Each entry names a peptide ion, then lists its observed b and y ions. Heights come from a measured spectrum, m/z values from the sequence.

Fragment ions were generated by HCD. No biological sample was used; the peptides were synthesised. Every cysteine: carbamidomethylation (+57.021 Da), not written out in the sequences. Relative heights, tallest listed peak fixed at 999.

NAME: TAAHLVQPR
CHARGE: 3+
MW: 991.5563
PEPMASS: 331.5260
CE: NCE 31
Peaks
1) 173.092 / 70 b(2)
2) 175.119 / 500 y(1)
3) 272.172 / 350 y(2)
4) 375.224 / 529 y(6)^2
5) 381.188 / 80 b(4)
6) 400.230 / 220 y(3)
7) 410.743 / 90 y(7)^2
8) 446.262 / 110 y(8)^2
9) 494.272 / 50 b(5)
10) 499.299 / 849 y(4)
11) 612.383 / 999 y(5)
12) 749.442 / 80 y(6)
$$$$

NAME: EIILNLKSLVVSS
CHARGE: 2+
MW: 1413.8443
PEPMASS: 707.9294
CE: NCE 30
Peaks
1) 106.050 / 150 y(1)
2) 193.082 / 999 y(2)
3) 243.134 / 659 b(2)
4) 292.150 / 180 y(3)
5) 356.218 / 370 b(3)
6) 456.282 / 40 b(8)^2
7) 469.302 / 110 b(4)
8) 512.824 / 30 b(9)^2
9) 562.358 / 30 b(10)^2
10) 583.345 / 180 b(5)
11) 655.408 / 220 b(12)^2
12) 696.429 / 180 b(6)
13) 719.430 / 140 y(7)
14) 824.524 / 40 b(7)
15) 832.514 / 90 y(8)
16) 911.556 / 160 b(8)
17) 946.557 / 200 y(9)
18) 1024.640 / 240 b(9)
19) 1059.641 / 220 y(10)
20) 1123.708 / 440 b(10)
21) 1172.725 / 110 y(11)
22) 1222.777 / 120 b(11)
$$$$

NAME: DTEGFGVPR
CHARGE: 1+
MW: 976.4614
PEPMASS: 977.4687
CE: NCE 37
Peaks
1) 175.119 / 361 y(1)
2) 217.082 / 208 b(2)
3) 272.172 / 749 y(2)
4) 346.124 / 83 b(3)
5) 371.240 / 97 y(3)
6) 403.146 / 278 b(4)
7) 428.262 / 153 y(4)
8) 550.214 / 69 b(5)
9) 575.330 / 83 y(5)
10) 607.236 / 291 b(6)
11) 632.352 / 749 y(6)
12) 706.304 / 55 b(7)
13) 761.394 / 97 y(7)
14) 862.442 / 999 y(8)
$$$$

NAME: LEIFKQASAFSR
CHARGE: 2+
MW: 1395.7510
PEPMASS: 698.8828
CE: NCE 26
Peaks
1) 243.134 / 874 b(2)
2) 356.218 / 624 b(3)
3) 447.743 / 250 y(8)^2
4) 503.286 / 125 b(4)
5) 521.277 / 500 y(9)^2
6) 567.289 / 250 y(5)
7) 577.819 / 999 y(10)^2
8) 638.326 / 500 y(6)
9) 642.341 / 250 y(11)^2
10) 759.440 / 125 b(6)
11) 766.384 / 874 y(7)
12) 894.479 / 375 y(8)
13) 1041.548 / 250 y(9)
$$$$

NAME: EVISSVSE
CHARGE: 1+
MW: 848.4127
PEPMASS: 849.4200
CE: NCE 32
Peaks
1) 148.060 / 70 y(1)
2) 229.118 / 999 b(2)
3) 235.092 / 430 y(2)
4) 334.161 / 80 y(3)
5) 342.202 / 480 b(3)
6) 421.193 / 30 y(4)
7) 429.234 / 170 b(4)
8) 508.225 / 80 y(5)
9) 516.266 / 90 b(5)
$$$$

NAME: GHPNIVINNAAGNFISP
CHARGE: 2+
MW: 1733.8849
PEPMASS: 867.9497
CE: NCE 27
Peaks
1) 116.071 / 180 y(1)
2) 195.088 / 150 b(2)
3) 203.103 / 519 y(2)
4) 316.187 / 30 y(3)
5) 406.183 / 30 b(4)
6) 463.255 / 10 y(4)
7) 480.257 / 40 b(9)^2
8) 515.775 / 100 b(10)^2
9) 519.267 / 140 b(5)
10) 551.294 / 80 b(11)^2
11) 579.804 / 50 b(12)^2
12) 618.336 / 180 b(6)
13) 636.826 / 230 b(13)^2
14) 705.357 / 20 y(7)
15) 710.360 / 999 b(14)^2
16) 731.420 / 170 b(7)
17) 766.902 / 100 b(15)^2
18) 810.418 / 140 b(16)^2
19) 845.463 / 50 b(8)
20) 959.506 / 60 b(9)
21) 1030.543 / 140 b(10)
22) 1101.580 / 170 b(11)
23) 1158.601 / 60 b(12)
24) 1272.644 / 130 b(13)
25) 1419.713 / 140 b(14)
26) 1532.797 / 150 b(15)
27) 1619.829 / 20 b(16)
$$$$

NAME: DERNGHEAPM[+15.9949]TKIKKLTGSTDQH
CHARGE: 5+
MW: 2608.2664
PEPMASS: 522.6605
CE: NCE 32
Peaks
1) 156.077 / 999 y(1)
2) 245.077 / 30 b(2)
3) 250.609 / 20 y(4)^2
4) 284.135 / 210 y(2)
5) 294.125 / 30 y(5)^2
6) 355.154 / 390 b(6)^2
7) 373.159 / 30 y(7)^2
8) 399.162 / 120 y(3)
9) 401.178 / 20 b(3)
10) 409.895 / 20 y(11)^3
11) 419.676 / 370 b(7)^2
12) 455.194 / 569 b(8)^2
13) 486.275 / 30 y(13)^3
14) 493.749 / 60 y(9)^2
15) 500.210 / 110 y(4)
16) 503.720 / 80 b(9)^2
17) 515.221 / 40 b(4)
18) 541.935 / 40 b(14)^3
19) 557.796 / 120 y(10)^2
20) 567.638 / 160 y(15)^3
21) 572.242 / 150 b(5)
22) 577.238 / 100 b(10)^2
23) 587.242 / 130 y(5)
24) 591.317 / 60 y(16)^3
25) 614.338 / 140 y(11)^2
26) 622.328 / 50 b(16)^3
27) 627.762 / 40 b(11)^2
28) 634.331 / 80 y(17)^3
29) 644.263 / 310 y(6)
30) 678.386 / 40 y(12)^2
31) 691.810 / 40 b(12)^2
32) 709.301 / 70 b(6)
33) 737.711 / 40 b(20)^3
34) 745.311 / 170 y(7)
35) 776.053 / 90 b(21)^3
36) 838.344 / 50 b(7)
37) 858.395 / 30 y(8)
38) 909.381 / 110 b(8)
$$$$

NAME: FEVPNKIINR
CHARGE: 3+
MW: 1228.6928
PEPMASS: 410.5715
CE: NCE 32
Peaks
1) 175.119 / 340 y(1)
2) 277.118 / 619 b(2)
3) 289.162 / 150 y(2)
4) 322.216 / 30 y(5)^2
5) 376.187 / 20 b(3)
6) 379.238 / 180 y(6)^2
7) 402.246 / 869 y(3)
8) 427.764 / 999 y(7)^2
9) 477.298 / 160 y(8)^2
10) 515.330 / 829 y(4)
11) 643.425 / 549 y(5)
12) 757.468 / 539 y(6)
13) 854.521 / 480 y(7)
$$$$

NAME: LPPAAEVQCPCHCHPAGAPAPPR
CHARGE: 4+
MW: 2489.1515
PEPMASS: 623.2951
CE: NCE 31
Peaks
1) 175.119 / 95 y(1)
2) 211.144 / 404 b(2)
3) 269.161 / 321 y(5)^2
4) 369.224 / 202 y(3)
5) 417.235 / 226 y(9)^2
6) 440.262 / 131 y(4)
7) 508.903 / 59 y(14)^3
8) 537.314 / 642 y(5)
9) 562.247 / 59 y(15)^3
10) 565.780 / 36 y(11)^2
11) 604.933 / 48 y(16)^3
12) 628.276 / 36 b(17)^3
13) 634.309 / 178 y(12)^2
14) 665.373 / 333 y(7)
15) 680.970 / 59 y(18)^3
16) 704.649 / 107 y(19)^3
17) 714.325 / 95 y(13)^2
18) 728.328 / 95 y(20)^3
19) 736.410 / 119 y(8)
20) 760.679 / 999 y(21)^3
21) 762.851 / 892 y(14)^2
22) 793.030 / 71 y(22)^3
23) 833.463 / 630 y(9)
24) 842.866 / 357 y(15)^2
25) 906.896 / 214 y(16)^2
26) 956.430 / 262 y(17)^2
27) 970.522 / 131 y(10)
28) 1020.951 / 166 y(18)^2
29) 1056.470 / 190 y(19)^2
30) 1091.988 / 131 y(20)^2
31) 1130.552 / 48 y(11)
$$$$

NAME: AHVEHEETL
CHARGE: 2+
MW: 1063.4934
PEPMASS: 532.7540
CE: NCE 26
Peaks
1) 132.102 / 190 y(1)
2) 209.103 / 839 b(2)
3) 233.150 / 589 y(2)
4) 308.172 / 150 b(3)
5) 352.162 / 160 b(6)^2
6) 416.683 / 899 b(7)^2
7) 467.207 / 999 b(8)^2
8) 497.235 / 180 y(8)^2
9) 574.273 / 290 b(5)
10) 832.358 / 599 b(7)
11) 856.405 / 440 y(7)
$$$$

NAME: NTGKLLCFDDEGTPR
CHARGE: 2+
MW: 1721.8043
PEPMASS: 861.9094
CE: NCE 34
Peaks
1) 175.119 / 110 y(1)
2) 216.098 / 529 b(2)
3) 272.172 / 330 y(2)
4) 273.119 / 190 b(3)
5) 373.219 / 40 y(3)
6) 401.214 / 150 b(4)
7) 430.241 / 330 y(4)
8) 514.298 / 390 b(5)
9) 559.283 / 679 y(5)
10) 627.382 / 120 b(6)
11) 674.310 / 500 y(6)
12) 725.853 / 70 y(12)^2
13) 754.364 / 70 y(13)^2
14) 787.413 / 20 b(7)
15) 789.337 / 220 y(7)
16) 804.888 / 50 y(14)^2
17) 936.406 / 430 y(8)
18) 1049.508 / 20 b(9)
19) 1096.436 / 969 y(9)
20) 1209.521 / 999 y(10)
21) 1322.604 / 739 y(11)
22) 1450.699 / 40 y(12)
23) 1507.721 / 110 y(13)
$$$$

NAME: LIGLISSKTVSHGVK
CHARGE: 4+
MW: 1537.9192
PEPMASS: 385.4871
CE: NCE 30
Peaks
1) 147.113 / 270 y(1)
2) 220.634 / 10 y(4)^2
3) 227.175 / 170 b(2)
4) 246.181 / 40 y(2)
5) 264.150 / 10 y(5)^2
6) 284.197 / 130 b(3)
7) 303.203 / 170 y(3)
8) 364.208 / 30 y(7)^2
9) 381.556 / 60 y(11)^3
10) 419.250 / 20 y(12)^3
11) 428.256 / 160 y(8)^2
12) 440.262 / 110 y(4)
13) 471.772 / 250 y(9)^2
14) 515.288 / 999 y(10)^2
15) 527.294 / 250 y(5)
16) 571.830 / 549 y(11)^2
17) 626.362 / 230 y(6)
18) 628.372 / 60 y(12)^2
19) 656.883 / 310 y(13)^2
20) 727.410 / 579 y(7)
21) 855.505 / 110 y(8)
22) 942.537 / 120 y(9)
23) 1029.569 / 140 y(10)
$$$$

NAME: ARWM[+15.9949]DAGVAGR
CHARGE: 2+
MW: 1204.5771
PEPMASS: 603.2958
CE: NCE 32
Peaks
1) 175.119 / 260 y(1)
2) 228.146 / 180 b(2)
3) 232.140 / 50 y(2)
4) 303.178 / 90 y(3)
5) 402.246 / 20 y(4)
6) 402.677 / 10 b(7)^2
7) 414.225 / 20 b(3)
8) 452.211 / 10 b(8)^2
9) 459.267 / 110 y(5)
10) 489.727 / 60 y(9)^2
11) 530.305 / 999 y(6)
12) 561.260 / 20 b(4)
13) 567.777 / 50 y(10)^2
14) 645.331 / 200 y(7)
15) 676.287 / 300 b(5)
16) 747.324 / 20 b(6)
17) 792.367 / 70 y(8)
18) 804.346 / 70 b(7)
19) 903.414 / 80 b(8)
20) 974.451 / 60 b(9)
21) 978.446 / 90 y(9)
22) 1031.473 / 30 b(10)
$$$$